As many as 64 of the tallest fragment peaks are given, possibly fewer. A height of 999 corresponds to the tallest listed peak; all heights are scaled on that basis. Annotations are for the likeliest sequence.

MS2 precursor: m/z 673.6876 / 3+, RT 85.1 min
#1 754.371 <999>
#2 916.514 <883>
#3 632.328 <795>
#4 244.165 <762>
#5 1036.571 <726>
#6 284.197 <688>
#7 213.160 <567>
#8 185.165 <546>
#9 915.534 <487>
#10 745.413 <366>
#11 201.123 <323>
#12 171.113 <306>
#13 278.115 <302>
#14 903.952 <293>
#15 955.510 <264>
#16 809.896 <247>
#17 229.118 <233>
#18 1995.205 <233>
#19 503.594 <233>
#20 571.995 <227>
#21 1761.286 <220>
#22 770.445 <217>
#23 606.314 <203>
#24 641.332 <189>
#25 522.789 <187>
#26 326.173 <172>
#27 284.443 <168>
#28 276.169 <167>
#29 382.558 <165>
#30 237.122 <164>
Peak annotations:
171.113,int AV
185.165,a2
201.123,int VE-CO
213.160,b2
229.118,int VE
284.197,b3
326.173,int VEP
632.328,y11-H2O++
641.332,y11++
754.371,y13++
809.896,y14-H2O++
903.952,y16++
1036.571,y9
Candidate: VLAVEPEAC[Propionamide]PTLTKGEYK
ID confidence: tentative
Other contenders: none found
Neutral mass: 2018.041 Da

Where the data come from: The sample material stems from Aquifex aeolicus. Sample details: strain: VF5; material: cells; medium: SME mineral medium with H2/CO2 and thiosulfate; time: late exponential phase; extract: soluble fraction. Digestion enzyme: trypsin. The instrument was Q Exactive, and the fragmentation method was HCD.